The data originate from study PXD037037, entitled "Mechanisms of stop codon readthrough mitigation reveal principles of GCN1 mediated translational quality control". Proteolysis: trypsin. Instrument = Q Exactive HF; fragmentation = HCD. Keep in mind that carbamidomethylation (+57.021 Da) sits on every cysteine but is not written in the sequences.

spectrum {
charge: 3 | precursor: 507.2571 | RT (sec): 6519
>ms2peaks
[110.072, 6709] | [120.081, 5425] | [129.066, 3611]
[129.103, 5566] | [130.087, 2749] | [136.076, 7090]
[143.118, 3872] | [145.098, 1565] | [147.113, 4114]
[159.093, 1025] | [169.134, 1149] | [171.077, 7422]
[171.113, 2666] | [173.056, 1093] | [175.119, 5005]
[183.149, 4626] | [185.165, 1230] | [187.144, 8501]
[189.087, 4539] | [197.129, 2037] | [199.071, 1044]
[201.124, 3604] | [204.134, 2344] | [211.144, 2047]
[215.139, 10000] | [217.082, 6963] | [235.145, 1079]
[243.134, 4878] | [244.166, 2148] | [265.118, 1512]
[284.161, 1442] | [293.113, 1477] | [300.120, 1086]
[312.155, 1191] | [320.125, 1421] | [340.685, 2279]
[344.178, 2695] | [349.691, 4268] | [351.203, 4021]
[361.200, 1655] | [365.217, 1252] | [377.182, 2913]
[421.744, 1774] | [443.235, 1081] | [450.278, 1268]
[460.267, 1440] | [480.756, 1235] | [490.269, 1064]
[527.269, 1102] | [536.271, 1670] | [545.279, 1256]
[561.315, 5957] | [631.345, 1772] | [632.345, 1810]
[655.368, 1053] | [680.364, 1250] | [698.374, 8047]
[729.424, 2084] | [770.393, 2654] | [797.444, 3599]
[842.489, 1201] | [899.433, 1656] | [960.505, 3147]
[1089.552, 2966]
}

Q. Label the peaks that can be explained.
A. 175.119 -> y1 +R; 361.200 -> y2 +W; 460.267 -> y3 +V; 561.315 -> y4 +T; 698.374 -> y5 +H; 349.691 -> y5++; 797.444 -> y6 +V; 960.505 -> y7 +Y; 480.756 -> y7++; 1089.552 -> y8 +E; 545.279 -> y8++; 217.082 -> b2 +TD; 680.364 -> y5-H2O; 340.685 -> y5-H2O++; 536.271 -> y8-H2O++; 199.071 -> b2-H2O; 300.120 -> b3-H2O; 189.087 -> a2; 110.072 -> imm. H; 136.076 -> imm. Y; 159.093 -> imm. W

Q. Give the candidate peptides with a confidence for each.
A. TDTLEYVHTVWR
Probability correct: 0.99